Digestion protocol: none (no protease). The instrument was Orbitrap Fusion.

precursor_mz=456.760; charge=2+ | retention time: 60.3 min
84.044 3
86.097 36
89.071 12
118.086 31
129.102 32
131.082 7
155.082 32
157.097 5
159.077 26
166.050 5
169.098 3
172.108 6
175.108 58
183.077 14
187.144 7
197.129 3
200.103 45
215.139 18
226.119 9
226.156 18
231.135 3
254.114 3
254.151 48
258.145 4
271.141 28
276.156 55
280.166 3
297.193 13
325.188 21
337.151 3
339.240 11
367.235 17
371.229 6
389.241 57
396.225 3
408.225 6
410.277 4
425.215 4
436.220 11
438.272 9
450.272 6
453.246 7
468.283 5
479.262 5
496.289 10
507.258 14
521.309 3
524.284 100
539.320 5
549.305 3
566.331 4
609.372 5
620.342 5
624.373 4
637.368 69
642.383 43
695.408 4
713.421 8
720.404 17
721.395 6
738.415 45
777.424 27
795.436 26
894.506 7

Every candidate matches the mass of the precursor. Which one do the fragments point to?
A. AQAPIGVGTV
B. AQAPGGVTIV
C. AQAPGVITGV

C; AQAPGVITGV.

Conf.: 99%
Peak assignments: 524.28: b6, 637.37: b7, 175.11: y2, 389.24: y4, 276.16: y3, 254.15: PGV internal, 738.42: b8, 200.10: b2, 642.38: y7, 86.10: imm. L/I, 155.08: PG internal, 118.09: y1, 271.14: b3, 777.42: b9-H2O, 159.08: TG internal, 795.44: b9, 325.19: APGV internal, 215.14: IT internal, 720.40: b8-H2O, 367.24: PGVI internal, 183.08: b2-NH3, 507.26: b6-NH3, 496.29: a6, 226.12: APG internal, 713.42: y8, 187.14: IT-CO internal, 131.08: TG-CO internal, 371.23: y4-H2O, 172.11: a2, 721.40: b8-NH3, 157.10: y2-H2O, 609.37: a7, 620.34: b7-NH3, 468.28: PGVIT internal, 425.22: b5, 695.41: y8-H2O, 624.37: y7-H2O, 258.15: y3-H2O, 169.10: AP internal, 197.13: IT-H2O internal, 254.11: b3-NH3, 84.04: imm. Q-NH3